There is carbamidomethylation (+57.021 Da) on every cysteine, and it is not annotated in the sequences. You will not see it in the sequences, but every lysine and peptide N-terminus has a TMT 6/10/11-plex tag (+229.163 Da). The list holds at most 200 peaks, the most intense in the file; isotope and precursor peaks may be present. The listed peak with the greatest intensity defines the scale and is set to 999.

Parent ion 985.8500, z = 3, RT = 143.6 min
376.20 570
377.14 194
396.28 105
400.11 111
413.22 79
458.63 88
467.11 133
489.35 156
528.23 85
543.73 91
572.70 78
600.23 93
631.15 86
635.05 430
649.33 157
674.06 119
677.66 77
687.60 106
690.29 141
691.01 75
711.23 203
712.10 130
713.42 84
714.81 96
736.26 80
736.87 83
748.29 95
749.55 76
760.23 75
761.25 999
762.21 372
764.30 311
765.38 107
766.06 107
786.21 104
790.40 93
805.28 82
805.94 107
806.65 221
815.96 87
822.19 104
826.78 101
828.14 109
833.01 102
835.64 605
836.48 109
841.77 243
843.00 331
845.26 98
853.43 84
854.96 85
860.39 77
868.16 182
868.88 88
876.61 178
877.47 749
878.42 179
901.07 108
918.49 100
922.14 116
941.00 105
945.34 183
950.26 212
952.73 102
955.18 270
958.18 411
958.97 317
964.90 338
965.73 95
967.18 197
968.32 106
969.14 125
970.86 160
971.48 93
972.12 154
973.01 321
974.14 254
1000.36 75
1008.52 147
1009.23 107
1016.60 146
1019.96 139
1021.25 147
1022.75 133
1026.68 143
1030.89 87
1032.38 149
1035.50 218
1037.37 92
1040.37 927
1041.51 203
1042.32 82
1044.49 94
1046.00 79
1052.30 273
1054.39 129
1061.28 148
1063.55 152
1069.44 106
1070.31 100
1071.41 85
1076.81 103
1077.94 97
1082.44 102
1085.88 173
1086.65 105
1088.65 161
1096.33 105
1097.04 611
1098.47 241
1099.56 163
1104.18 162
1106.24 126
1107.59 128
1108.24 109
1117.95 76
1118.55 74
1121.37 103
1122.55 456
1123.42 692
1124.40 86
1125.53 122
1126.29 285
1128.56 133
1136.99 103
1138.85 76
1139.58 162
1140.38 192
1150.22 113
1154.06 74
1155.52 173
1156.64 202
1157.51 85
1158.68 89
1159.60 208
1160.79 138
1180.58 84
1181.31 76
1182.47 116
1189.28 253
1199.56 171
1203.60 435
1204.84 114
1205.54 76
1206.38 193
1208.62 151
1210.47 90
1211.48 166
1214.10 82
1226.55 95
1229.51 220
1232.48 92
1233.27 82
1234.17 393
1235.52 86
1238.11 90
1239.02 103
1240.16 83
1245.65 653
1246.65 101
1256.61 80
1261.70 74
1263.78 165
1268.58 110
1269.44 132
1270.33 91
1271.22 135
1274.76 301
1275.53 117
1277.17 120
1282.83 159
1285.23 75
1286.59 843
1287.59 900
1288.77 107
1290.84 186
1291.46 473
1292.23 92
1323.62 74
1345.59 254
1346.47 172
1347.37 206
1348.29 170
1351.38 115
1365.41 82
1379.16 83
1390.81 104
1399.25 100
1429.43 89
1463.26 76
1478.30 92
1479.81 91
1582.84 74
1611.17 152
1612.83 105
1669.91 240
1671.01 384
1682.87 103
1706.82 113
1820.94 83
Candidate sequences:
* CTQAAPLDSIPNLAAYYIDCIK	0.99
Monoisotopic mass: 2954.5287 Da
Backbone bonds with an ion: 12 of 21
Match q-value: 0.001
Taxon: Mus musculus
Measured neutral mass: 2954.528 Da
Specificity: one end was not made by the enzyme
Marked peaks:
y1+ 376.20
y1+ isotope 377.14
y2+ 489.35
y3+ 649.33
b4+ 690.29
b12++ 749.55
b5+ 761.25
b5+ isotope 762.21
y4+ 764.30
y4+ isotope 765.38
b13++ 805.94
y12++ 835.64
y5-NH3+ 860.39
y5+ 877.47
y5+ isotope 878.42
b7+ 971.48
y6+ or b17++ 1040.37
b8-NH3+ 1069.44
b18++ 1097.04
b19++ 1154.06
b9-H2O+ 1155.52
y7+ 1203.60
b20++ 1234.17
y8-H2O+ 1256.61
b10-H2O+ 1268.58
y8+ or y21-H2O++ 1274.76
b10+ 1286.59
y9+ 1345.59
y9+ isotope 1346.47
y12+ 1669.91

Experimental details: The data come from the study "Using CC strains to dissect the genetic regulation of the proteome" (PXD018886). Derived from Mus musculus. Sample conditions: material: liver; strain: Collaborative Cross inbred strains (mixed); mixed: 10 Collaborative Cross mice of both sexes plus pooled reference channel. Digest: trypsin. Recorded with CID fragmentation (instrument: Orbitrap Fusion Lumos). Fragment m/z values are accurate only to about 0.5.